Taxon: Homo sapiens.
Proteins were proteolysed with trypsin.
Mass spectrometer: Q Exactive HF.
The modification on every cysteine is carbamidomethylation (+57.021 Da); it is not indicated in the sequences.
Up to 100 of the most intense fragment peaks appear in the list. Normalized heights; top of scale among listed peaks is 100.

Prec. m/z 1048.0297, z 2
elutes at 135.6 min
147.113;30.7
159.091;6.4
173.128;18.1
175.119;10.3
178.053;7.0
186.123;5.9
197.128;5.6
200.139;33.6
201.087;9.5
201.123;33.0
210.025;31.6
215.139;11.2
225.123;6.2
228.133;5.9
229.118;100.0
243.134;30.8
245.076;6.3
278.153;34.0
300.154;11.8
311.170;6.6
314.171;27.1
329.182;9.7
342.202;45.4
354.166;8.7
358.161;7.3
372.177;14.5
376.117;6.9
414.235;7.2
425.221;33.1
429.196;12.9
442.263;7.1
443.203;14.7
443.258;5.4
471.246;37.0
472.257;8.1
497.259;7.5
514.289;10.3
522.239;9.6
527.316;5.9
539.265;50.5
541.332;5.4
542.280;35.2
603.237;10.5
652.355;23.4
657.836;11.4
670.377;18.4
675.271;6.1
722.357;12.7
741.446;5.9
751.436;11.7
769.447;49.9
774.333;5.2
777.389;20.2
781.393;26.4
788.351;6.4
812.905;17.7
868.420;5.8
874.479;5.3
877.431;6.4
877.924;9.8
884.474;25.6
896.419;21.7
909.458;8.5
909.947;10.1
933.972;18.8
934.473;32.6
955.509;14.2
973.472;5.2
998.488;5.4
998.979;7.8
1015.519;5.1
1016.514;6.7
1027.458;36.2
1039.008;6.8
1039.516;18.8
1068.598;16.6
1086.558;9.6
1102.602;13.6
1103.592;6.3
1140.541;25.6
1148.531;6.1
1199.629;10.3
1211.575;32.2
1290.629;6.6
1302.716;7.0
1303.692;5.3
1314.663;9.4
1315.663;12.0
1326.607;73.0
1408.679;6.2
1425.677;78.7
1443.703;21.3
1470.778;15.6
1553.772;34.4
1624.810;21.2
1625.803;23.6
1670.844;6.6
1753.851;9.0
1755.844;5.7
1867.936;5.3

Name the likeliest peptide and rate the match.
VELEAKVDALMDEINFMK
Certainty: 0.99

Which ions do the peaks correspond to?
147.113 is y1+; 278.153 is y2+; 425.221 is y3+; 539.265 is y4+; 652.355 is y5+; 781.393 is y6+; 896.419 is y7+; 1027.458 is y8+; 1140.541 is y9+; 1211.575 is y10+; 1326.607 is y11+; 1425.677 is y12+; 1553.772 is y13+; 777.389 is y13++; 1624.810 is y14+; 812.905 is y14++; 1753.851 is y15+; 877.431 is y15++; 933.972 is y16++; 998.488 is y17++; 229.118 is b2+; 342.202 is b3+; 471.246 is b4+; 542.280 is b5+; 670.377 is b6+; 769.447 is b7+; 884.474 is b8+; 955.509 is b9+; 1068.598 is b10+; 1199.629 is b11+; 1314.663 is b12+; 657.836 is b12++; 1443.703 is b13+; 722.357 is b13++; 1670.844 is b15+; 909.458 is b16++; 522.239 is y4-NH3+; 868.420 is y15-H2O++; 751.436 is b7-H2O+; 201.123 is a2+; 514.289 is a5+; 741.446 is a7+; 1039.516 is precursor-NH3++; 200.139 is AK internal; 201.087 is EA internal; 215.139 is EL-CO internal; 225.123 is EL-H2O internal; 228.133 is IN internal; 243.134 is EL internal; 245.076 is DE internal; 300.154 is DAL internal; 311.170 is EAK-H2O internal; 314.171 is LEA internal; 329.182 is EAK internal; 354.166 is ELE-H2O internal; 358.161 is DEI internal; 372.177 is ELE internal; 376.117 is MDE internal; 414.235 is AKVD internal; 442.263 is LEAK internal; 934.473 is y16++ M+1; 1315.663 is b12+ M+1; 1625.803 is y14+ M+1

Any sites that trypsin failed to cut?
1, located after K6.

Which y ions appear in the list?
y1, y2, y3, y4, y5, y6, y7, y8, y9, y10, y11, y12, y13, y14, y15, y16 and y17.

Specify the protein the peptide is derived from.
Keratin, type II cytoskeletal 5 (KRT5, P13647), residues 287 to 304.

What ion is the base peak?
That's b2+ at m/z 229.118, in other words the first 2 residues (VE), charge 1+.